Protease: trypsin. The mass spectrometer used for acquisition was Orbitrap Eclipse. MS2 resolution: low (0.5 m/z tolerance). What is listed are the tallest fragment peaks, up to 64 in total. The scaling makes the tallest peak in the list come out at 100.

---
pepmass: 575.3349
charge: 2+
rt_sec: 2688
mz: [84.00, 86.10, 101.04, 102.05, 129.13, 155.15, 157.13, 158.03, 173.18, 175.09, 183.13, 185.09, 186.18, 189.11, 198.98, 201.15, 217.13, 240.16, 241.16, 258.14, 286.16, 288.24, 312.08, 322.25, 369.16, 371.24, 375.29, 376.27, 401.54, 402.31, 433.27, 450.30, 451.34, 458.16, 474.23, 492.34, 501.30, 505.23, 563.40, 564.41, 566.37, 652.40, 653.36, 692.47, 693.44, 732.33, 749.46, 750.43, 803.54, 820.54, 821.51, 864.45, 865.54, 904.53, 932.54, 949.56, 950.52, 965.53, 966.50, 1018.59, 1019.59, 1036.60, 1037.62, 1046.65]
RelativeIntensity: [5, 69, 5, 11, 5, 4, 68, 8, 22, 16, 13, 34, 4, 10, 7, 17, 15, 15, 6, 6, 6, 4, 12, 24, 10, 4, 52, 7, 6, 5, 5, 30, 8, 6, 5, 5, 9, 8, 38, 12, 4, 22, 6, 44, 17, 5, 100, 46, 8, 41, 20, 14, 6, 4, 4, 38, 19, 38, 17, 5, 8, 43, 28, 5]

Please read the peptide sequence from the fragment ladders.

Precursor: m/z 575.3349; charge: 2+; neutral mass: 1148.655 Da.

y-ion series, C-terminus onward, starting at 19.018 (water plus a proton):
y1 175.09: +156.07 = R
y? 458.16: +283.07 = possibly P + W (order not shown)
y? 652.40: +194.24 = possibly G + H, or P + P (order not shown)
y? 864.45: +212.05 = possibly D + P, or L/I + V (order not shown)
y? 965.53: +101.08 = T
y? 1036.60: +71.07 = A
The whole peptide (MH+) lies 113.06 above the last y ion, matching L/I

b fragments, read from the N-terminus, starting with one proton (1.007):
b2 185.09: +184.08 = possibly A + L/I, or P + S (order not shown)
b3 286.16: +101.07 = T
b? 692.47: +406.31 = residues left unassigned
b? 821.51: +129.04 = E
Remainder from the last b ion to MH+ minus water: 310.14 = possibly F + Y, or M(+15.99) + Y (order not shown)

From b 821.51, y 175.09 and the neutral mass: 154.07 = possibly G + P (order not shown)

Result: LAT<gap 212.05><gap 194.24>E<gap 154.07>R, incomplete where a mass is shown. I and L are not distinguished.

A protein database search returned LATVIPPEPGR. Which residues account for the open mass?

VI weighs 212.152, for the gap of 212.05.
PP weighs 194.106, for the gap of 194.24.
PG weighs 154.074, for the gap of 154.07.
The whole peptide comes to 1148.655 Da, against 1148.655 measured.

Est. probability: 0.99
Marked peaks: 157.13 a2, 175.09 y1, 185.09 b2, 258.14 a3, 286.16 b3, 458.16 y4, 566.37 precursor-H2O^2+, 652.40 y6, 653.36 y6 isotope, 692.47 b7, 693.44 b7 isotope, 803.54 b8-H2O, 821.51 b8, 864.45 y8, 865.54 y8 isotope, 965.53 y9, 966.50 y9 isotope, 1018.59 y10-H2O, 1019.59 y10-NH3, 1036.60 y10, 1037.62 y10 isotope